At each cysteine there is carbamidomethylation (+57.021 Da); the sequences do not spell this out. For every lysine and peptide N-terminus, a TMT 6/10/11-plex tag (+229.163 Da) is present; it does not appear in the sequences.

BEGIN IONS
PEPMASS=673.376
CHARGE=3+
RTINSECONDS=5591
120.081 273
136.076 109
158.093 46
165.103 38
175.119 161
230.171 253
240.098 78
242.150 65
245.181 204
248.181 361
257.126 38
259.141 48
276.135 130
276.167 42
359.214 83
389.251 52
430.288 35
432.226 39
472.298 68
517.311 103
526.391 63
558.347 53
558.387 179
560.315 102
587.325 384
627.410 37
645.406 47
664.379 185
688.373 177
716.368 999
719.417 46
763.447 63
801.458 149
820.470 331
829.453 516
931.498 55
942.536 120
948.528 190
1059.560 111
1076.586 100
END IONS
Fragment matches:
120.081,imm F
158.093,y1-NH3
175.119,y1
230.171,tag ion
242.150,internal IQ
257.126,internal QQ
259.141,y2-NH3
276.135,internal FQ
276.167,y2
359.214,b1
389.251,y3
432.226,internal QGVF
472.298,b2
517.311,y4
587.325,b3
664.379,y5
688.373,a4
716.368,b4
763.447,y6
801.458,a5
820.470,y7
829.453,b5
931.498,y8-NH3
942.536,b6
948.528,y8
1059.560,y9-NH3
1076.586,y9
Candidates:
* ELDEIIQQGVFQITR - 0.99
Molecular formula: C87[13C]4H149N22[15N]O28
Monoisotopic mass: 2017.1047 Da
Backbone bonds with an ion: 14 of 14
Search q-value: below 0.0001
Protein: ATP-dependent RNA helicase SUV3 homolog, mitochondrial (Suv3, Q9VN03)
Location: 649-663
Stretches of unproven order: none

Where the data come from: The sample comes from Drosophila melanogaster. iPOND (isolation of proteins on nascent DNA) coupled to TMT quantitative proteomics was used to identify replication fork-associated proteins in post-MZT Drosophila embryos and cultured S2 cells. EdU pulse-labelled samples were compared with thymidine chase controls across biological replicates multiplexed in one TMT experiment per system. Conditions of this sample: extract: iPOND streptavidin pull-down of EdU-labelled nascent chromatin; multiplexed conditions: EdU pulse and thymidine chase replicates. Proteins were subjected to digestion with trypsin. Tandem mass spectra were obtained by HCD.